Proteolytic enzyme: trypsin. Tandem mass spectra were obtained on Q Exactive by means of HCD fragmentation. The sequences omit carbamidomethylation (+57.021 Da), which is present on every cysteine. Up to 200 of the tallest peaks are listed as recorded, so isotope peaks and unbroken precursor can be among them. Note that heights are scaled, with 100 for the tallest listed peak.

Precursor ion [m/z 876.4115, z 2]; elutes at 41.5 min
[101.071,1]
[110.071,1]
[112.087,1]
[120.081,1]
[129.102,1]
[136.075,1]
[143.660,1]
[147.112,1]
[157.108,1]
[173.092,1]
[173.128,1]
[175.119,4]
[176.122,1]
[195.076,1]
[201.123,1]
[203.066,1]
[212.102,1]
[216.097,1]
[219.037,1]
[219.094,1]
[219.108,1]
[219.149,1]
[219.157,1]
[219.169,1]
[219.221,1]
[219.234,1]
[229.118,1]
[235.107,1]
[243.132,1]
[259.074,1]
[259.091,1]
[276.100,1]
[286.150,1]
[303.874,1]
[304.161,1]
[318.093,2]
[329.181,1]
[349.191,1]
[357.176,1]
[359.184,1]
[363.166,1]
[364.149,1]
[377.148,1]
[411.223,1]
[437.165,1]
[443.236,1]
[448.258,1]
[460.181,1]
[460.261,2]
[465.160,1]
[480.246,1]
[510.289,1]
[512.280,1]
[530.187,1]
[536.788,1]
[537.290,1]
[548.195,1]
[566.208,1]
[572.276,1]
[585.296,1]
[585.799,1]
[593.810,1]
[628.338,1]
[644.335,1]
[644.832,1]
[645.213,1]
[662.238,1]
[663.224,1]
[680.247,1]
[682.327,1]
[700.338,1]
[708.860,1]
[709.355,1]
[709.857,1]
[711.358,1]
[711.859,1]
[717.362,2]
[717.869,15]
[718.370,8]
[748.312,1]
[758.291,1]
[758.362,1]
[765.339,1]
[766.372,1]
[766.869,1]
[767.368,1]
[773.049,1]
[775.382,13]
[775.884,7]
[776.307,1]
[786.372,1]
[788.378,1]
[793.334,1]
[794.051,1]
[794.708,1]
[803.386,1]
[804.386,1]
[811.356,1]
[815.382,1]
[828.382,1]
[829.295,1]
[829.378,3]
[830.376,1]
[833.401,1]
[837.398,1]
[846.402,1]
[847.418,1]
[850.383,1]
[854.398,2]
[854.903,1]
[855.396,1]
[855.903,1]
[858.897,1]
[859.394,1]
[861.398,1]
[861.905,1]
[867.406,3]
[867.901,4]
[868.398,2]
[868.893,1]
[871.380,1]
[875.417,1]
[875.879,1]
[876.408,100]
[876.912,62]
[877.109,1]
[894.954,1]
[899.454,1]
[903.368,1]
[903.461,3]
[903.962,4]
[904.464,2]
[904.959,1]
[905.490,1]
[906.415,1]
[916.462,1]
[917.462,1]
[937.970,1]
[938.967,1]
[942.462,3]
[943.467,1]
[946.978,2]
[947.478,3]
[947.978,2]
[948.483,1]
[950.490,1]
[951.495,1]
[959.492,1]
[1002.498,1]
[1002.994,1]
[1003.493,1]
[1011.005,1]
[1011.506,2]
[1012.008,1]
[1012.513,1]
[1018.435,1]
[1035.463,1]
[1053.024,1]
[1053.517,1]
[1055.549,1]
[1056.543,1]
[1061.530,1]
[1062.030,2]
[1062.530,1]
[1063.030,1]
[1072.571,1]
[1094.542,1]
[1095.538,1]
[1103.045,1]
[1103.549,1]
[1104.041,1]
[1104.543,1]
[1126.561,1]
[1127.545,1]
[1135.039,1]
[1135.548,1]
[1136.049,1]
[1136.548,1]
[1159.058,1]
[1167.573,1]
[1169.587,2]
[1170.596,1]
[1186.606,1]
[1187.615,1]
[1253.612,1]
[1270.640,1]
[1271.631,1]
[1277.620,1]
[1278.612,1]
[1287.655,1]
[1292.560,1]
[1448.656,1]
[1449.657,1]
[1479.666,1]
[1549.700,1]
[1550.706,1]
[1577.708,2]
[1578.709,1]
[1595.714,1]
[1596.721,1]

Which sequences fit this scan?
SDDFTNLLEQERER, probability 99%

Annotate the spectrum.
y1+ 175.119; y2+ 304.161; y3+ 460.261; y5+ 717.362; y6+ 846.402; y7+ 959.492; y7++ 480.246; y8+ 1072.571; y8++ 536.788; y9+ 1186.606; y9++ 593.810; y10+ 1287.655; y10++ 644.335; y11++ 717.869; y12++ 775.382; b2+ 203.066; b3+ 318.093; b4+ 465.160; b5+ 566.208; b6+ 680.247; b7+ 793.334; b8+ 906.415; b9+ 1035.463; b11+ 1292.560; b12+ 1448.656; b13+ 1577.708; y1-H2O+ 157.108; y2-H2O+ 286.150; y3-NH3+ 443.236; y4-NH3+ 572.276; y5-NH3+ 700.338; y6-H2O+ 828.382; y6-NH3+ 829.378; y7-NH3+ 942.462; y8-NH3+ 1055.549; y9-NH3+ 1169.587; y9-NH3++ 585.296; y10-NH3+ 1270.640; y11-H2O++ 708.860; y11-NH3++ 709.355; y12-H2O++ 766.372; y12-NH3++ 766.869; b5-H2O+ 548.195; b6-H2O+ 662.238; b6-NH3+ 663.224; b7-NH3+ 776.307; b9-NH3+ 1018.435; a4+ 437.165; a7+ 765.339; a13+ 1549.700; precursor-H2O++ 867.406; precursor-NH3++ 867.901; precursor++ 876.408; int TN 216.097; int LE 243.132; int TNL 329.181; int FTN 363.166; int DFT 364.149; immonium Q 101.071; immonium R-NH3 112.087; immonium F 120.081; y1+ isotope 176.122; y8++ isotope 537.290; y9-NH3++ isotope 585.799; y10++ isotope 644.832; y11-NH3++ isotope 709.857; y11++ isotope 718.370; y12-NH3++ isotope 767.368; y12++ isotope 775.884; y6-NH3+ isotope 830.376; precursor-NH3++ isotope 868.398; precursor-NH3++ 2nd isotope 868.893; precursor++ isotope 876.912; y7-NH3+ isotope 943.467; y8-NH3+ isotope 1056.543; y9-NH3+ isotope 1170.596; y9+ isotope 1187.615; b12+ isotope 1449.657; a13+ isotope 1550.706; b13+ isotope 1578.709

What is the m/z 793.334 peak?
m/z 793.334: b7+, the first 7 residues (SDDFTNL), charge 1+.

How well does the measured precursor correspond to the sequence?
m/z (calc) = 876.4134; error = -2.1 ppm.